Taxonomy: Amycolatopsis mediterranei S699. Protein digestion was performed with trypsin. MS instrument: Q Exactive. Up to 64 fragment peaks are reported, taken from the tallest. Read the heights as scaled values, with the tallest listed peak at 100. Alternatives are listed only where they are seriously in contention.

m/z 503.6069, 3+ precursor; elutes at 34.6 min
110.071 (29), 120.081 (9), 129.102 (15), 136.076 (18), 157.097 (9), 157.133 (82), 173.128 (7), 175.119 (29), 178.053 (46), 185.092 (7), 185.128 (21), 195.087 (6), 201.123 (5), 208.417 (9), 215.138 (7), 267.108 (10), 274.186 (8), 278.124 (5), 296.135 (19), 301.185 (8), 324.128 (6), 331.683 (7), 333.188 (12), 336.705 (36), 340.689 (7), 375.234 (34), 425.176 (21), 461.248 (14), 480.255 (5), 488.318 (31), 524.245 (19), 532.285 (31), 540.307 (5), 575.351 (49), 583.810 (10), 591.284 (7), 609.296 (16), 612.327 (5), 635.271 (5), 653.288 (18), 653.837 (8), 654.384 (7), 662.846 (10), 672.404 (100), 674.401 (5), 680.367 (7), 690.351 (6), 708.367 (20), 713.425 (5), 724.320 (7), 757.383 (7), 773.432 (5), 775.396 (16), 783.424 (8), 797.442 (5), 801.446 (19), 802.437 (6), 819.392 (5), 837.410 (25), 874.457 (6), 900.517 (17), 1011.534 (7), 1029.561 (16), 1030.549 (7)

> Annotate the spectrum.
H immonium = 110.071 | int(PS-CO) = 157.097 | a2 = 157.133 | int(SL-CO) = 173.128 | y1 = 175.119 | int(PS) = 185.092 | b2 = 185.128 | int(GH) = 195.087 | int(SL) = 201.123 | int(LT) = 215.138 | int(HE) = 267.108 | y2 = 274.186 | int(TGH-H2O) = 278.124 | int(TGH) = 296.135 | int(GHE) = 324.128 | y6^2+ = 336.705 | y3 = 375.234 | int(TGHE) = 425.176 | b5 = 480.255 | y4 = 488.318 | y5 = 575.351 | y10^2+ = 583.810 | b6-H2O = 591.284 | b6 = 609.296 | y11^2+ = 612.327 | y12-H2O^2+ = 653.837 | y12^2+ = 662.846 | y6 = 672.404 | a7 = 680.367 | b7-H2O = 690.351 | b7 = 708.367 | y7 = 801.446 | b8-H2O = 819.392 | b8 = 837.410 | y8 = 900.517 | y9 = 1029.561

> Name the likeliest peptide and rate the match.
{"ALTGHEVEPSLTVR": 0.99}